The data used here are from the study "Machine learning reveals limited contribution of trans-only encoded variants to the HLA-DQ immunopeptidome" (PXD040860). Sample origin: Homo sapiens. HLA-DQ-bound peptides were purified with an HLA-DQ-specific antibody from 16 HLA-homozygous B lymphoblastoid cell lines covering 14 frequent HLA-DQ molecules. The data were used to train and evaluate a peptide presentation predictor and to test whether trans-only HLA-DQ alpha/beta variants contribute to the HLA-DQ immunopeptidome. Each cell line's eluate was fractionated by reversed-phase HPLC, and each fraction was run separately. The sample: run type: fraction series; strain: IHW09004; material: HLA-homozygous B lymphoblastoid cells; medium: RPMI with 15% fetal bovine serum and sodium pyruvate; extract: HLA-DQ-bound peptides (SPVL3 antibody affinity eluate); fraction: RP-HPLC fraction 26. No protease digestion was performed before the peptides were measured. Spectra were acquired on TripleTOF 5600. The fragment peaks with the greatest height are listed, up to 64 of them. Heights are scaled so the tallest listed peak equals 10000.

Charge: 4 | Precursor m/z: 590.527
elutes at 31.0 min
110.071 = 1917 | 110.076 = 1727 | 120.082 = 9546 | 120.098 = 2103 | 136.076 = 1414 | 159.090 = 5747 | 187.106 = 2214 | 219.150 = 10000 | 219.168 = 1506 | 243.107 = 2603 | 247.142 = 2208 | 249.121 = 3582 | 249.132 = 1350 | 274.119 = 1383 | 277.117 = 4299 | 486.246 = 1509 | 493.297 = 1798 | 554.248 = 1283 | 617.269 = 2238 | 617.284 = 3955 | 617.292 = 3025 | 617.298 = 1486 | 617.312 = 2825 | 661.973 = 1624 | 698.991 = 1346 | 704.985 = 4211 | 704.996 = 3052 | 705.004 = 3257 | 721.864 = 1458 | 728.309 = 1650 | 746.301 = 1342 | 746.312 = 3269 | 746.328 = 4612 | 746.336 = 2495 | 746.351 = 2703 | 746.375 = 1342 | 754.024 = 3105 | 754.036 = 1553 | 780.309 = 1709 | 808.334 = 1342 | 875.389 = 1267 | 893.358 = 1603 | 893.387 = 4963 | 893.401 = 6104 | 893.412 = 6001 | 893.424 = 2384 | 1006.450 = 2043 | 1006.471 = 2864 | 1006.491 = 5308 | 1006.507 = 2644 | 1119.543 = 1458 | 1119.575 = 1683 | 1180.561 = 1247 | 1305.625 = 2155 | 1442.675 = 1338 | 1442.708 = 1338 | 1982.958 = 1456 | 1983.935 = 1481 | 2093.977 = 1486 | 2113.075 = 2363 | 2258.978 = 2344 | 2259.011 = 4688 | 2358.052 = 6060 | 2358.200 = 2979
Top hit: VFESWMHHWLLFEMSRHS
Confidence: 99%
Calculated mass: 2358.0826 Da
Intensity explained: 46%
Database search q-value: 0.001
Protein match: HLA class II histocompatibility antigen gamma chain (CD74, P04233)
Residues: 180-197
Organism: Homo sapiens
Identified fragments: imm(H) = 110.071 | imm(F) = 120.082 | imm(W) = 159.090 | a2+ = 219.150 | y2+ = 243.107 | b2+ = 247.142 | int(FE-CO) = 249.121 | int(SW) = 274.119 | int(FE) = 277.117 | y4+ = 486.246 | y5+ = 617.284 | y15+++ = 661.973 | y16+++ = 704.985 | y11++ = 721.864 | y6-H2O+ = 728.309 | y6+ = 746.328 | y17+++ = 754.024 | b6+ = 780.309 | y7-H2O+ = 875.389 | y7+ = 893.387 | y8+ = 1006.471 | y9+ = 1119.575 | y10+ = 1305.625 | y11+ = 1442.708 | y15+ = 1983.935